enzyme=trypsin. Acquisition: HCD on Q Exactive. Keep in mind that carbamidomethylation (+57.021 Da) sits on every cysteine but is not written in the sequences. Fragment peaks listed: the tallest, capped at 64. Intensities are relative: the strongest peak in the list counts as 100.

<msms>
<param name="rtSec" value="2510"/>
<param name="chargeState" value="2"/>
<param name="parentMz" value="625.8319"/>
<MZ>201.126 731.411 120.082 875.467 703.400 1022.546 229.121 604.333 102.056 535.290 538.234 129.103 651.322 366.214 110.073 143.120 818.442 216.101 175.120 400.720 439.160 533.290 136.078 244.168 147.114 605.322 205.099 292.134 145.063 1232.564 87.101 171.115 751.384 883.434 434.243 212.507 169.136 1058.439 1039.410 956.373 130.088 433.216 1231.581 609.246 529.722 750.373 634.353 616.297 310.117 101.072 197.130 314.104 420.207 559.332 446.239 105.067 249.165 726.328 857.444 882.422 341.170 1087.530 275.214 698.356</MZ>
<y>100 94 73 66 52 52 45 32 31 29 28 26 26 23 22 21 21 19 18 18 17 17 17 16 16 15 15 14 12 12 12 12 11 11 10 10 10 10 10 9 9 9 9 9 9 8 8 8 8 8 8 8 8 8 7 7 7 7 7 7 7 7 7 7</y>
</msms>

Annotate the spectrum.
175.120  y1 +R
434.243  y4 +ATS
535.290  y5 +T
634.353  y6 +V
731.411  y7 +P
366.214  y7^2
818.442  y8 +S
875.467  y9 +G
1022.546  y10 +F
229.121  b2 +DI
433.216  b4 +FG
400.720  y8-H2O^2
857.444  y9-H2O
698.356  b7-H2O
201.126  a2
145.063  int(GS)
169.136  int(PV-CO)
197.130  int(PV)
205.099  int(FG)
292.134  int(FGS)
120.082  immonium F

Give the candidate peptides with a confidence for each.
DIFGSPVTATSR
Match confidence: very strong, 99%
Competing matches: nothing close

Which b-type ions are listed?
b2 and b4.

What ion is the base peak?
m/z 201.126: a2, the first 2 residues (DI), charge 1+, minus CO.